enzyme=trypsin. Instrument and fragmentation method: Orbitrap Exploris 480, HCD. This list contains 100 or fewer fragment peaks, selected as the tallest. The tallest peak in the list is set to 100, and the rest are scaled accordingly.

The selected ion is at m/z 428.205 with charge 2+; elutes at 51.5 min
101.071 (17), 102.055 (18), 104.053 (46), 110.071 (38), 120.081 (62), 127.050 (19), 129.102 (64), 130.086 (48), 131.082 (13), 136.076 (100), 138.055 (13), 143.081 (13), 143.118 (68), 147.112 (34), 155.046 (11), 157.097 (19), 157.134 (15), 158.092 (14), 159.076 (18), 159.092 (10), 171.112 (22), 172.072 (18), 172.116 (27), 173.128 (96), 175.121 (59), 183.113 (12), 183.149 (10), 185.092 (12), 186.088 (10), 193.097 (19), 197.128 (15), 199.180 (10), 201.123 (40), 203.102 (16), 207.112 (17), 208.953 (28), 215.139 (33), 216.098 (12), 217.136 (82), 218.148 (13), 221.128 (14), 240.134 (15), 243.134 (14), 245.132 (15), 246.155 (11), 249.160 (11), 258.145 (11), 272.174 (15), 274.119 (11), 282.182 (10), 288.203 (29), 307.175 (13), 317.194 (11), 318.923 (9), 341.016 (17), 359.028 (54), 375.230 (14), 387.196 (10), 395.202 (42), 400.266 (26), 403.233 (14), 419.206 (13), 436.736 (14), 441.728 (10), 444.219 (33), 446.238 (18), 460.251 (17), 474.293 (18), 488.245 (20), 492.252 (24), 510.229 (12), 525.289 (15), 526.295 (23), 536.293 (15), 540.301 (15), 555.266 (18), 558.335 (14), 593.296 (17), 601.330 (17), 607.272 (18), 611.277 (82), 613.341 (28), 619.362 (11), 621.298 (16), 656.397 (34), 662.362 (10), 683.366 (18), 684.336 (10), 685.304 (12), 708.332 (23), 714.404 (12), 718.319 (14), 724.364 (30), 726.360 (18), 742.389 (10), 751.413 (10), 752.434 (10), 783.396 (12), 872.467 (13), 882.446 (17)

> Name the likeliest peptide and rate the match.
MLTDYGR
Probability: 0.90
Lower-ranked matches: MLTDGYR (confidence 0.05)
Different peptides fit this precursor.

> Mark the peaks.
y1+ = 175.121, y3+ = 395.202, y4+ = 510.229, y5+ = 611.277, y6+ = 724.364, b2+ = 245.132, y1-NH3+ = 158.092, a2+ = 217.136, p-H2O++ = 419.206, imm M = 104.053, imm Y = 136.076

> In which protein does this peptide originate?
Dsb family thioredoxin protein (RL2388, Q1MGP1, Rhizobium johnstonii), residues 77 to 83; number of other genes with the same peptide: 5.

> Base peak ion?
mz=136.076; ion=imm Y; description=the immonium ion of tyrosine